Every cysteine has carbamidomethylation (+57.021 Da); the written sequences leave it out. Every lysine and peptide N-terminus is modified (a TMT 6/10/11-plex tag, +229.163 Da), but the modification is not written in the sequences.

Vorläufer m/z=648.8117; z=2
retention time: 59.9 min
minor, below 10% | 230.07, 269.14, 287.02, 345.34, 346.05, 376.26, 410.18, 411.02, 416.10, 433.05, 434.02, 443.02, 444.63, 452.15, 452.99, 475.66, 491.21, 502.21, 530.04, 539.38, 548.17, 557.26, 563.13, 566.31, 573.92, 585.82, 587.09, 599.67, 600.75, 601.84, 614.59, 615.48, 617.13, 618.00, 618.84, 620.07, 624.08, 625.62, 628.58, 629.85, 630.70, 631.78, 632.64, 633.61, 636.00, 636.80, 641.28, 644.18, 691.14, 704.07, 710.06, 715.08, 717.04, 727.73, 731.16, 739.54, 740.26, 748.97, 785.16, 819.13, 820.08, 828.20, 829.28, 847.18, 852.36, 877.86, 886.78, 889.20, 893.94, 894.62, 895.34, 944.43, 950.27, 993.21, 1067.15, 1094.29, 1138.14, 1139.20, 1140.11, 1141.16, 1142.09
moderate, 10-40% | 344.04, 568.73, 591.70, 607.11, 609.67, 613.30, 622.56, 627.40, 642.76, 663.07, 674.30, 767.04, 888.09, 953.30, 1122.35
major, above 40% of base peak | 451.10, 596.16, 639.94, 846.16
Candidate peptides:
  NWGGSDFER: 0.99
PTMs: only the fixed ones; Chemical formula: C54[13C]4H82N15[15N]O18; Mass error: -0.7 ppm; Matched intensity: 40%; Bond coverage: 8 of 8; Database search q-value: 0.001; Protein: Coiled-coil domain-containing protein 9 (Ccdc9, Q8VC31); Order not fixed by the main ion series: none
Fragment annotation: y3 (451.10) | y6 (710.06) | y7 (767.04) | y8 (953.30) | b1 (344.04) | b2 (530.04) | b3 (587.09) | b4 (644.18) | b5 (731.16) | b6 (846.16) | b7 (993.21) | b8 (1122.35) | y2-NH3 (287.02) | y3-H2O (433.05) | y3-NH3 (434.02) | b6-H2O (828.20) | a2 (502.21) | precursor-H2O++ (639.94) | y3 13C (452.15) | b6 13C (847.18)

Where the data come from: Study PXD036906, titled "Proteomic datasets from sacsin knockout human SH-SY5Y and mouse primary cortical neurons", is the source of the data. Source species: Mus musculus. Enzyme used for proteolysis: trypsin. Method used for fragmentation: CID. Fragment masses are of low resolution, good to about 0.5 m/z.